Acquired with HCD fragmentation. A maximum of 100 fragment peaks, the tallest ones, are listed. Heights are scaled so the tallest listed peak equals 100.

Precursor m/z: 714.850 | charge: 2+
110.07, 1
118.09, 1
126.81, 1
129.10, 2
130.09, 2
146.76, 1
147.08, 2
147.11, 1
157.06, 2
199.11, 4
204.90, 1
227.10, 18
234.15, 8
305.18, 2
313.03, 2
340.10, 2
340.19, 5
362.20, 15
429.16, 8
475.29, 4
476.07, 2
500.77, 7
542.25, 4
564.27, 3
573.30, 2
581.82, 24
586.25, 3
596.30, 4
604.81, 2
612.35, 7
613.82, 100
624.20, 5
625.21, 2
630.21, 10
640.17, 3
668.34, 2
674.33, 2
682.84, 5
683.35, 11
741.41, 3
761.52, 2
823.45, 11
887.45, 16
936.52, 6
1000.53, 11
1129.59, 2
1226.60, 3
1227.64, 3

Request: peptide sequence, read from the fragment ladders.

The neutral mass is 1427.685 Da for the 2+ precursor at m/z 714.850.

Reading from the C-terminal end, the y series starts at water plus a proton (19.018):
y1 147.11: +128.09 = K
y2 234.15: +87.04 = S
y3 305.18: +71.03 = A
y4 362.20: +57.02 = G
y5 475.29: +113.09 = L/I
y6 612.35: +137.06 = H
y8 887.45: +275.10 = maybe M(+15.99) + Q; order not shown
y9 1000.53: +113.08 = L/I
y10 1129.59: +129.06 = E
Step from the final y ion to the whole peptide (MH+): 299.10 = a gap, left open

b-ion series, N-terminus onward, starting at 1.007 (a proton):
b(n) 429.16: +428.15 = a gap, left open
b(n) 542.25: +113.09 = L/I

Sequence with mass gaps: <gap 299.10>EL<gap 275.10>HLGASK. Mass does not tell L from I, so L stands for either.

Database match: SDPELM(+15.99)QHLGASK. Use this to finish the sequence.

299.10 = SDP (calculated 299.112)
275.10 = M(+15.99)Q (calculated 275.094)
Total: 1427.671 Da calculated, 1427.685 Da from the precursor.

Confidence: strong, 90%
Labelled peaks:
y(1): 147.11
y(2): 234.15
y(3): 305.18
y(4): 362.20
y(5): 475.29
y(6): 612.35
y(8): 887.45
y(9): 1000.53
y(9) 2+: 500.77
y(10): 1129.59
y(11) 2+: 613.82
b(4): 429.16
b(5): 542.25
y(1)-H2O: 129.10
y(1)-NH3: 130.09
y(8)-CH4SO: 823.45
y(11)-CH4SO 2+: 581.82
y(11)-H2O 2+: 604.81
int(PE-CO): 199.11
int(PE): 227.10
int(PEL): 340.19
imm(H): 110.07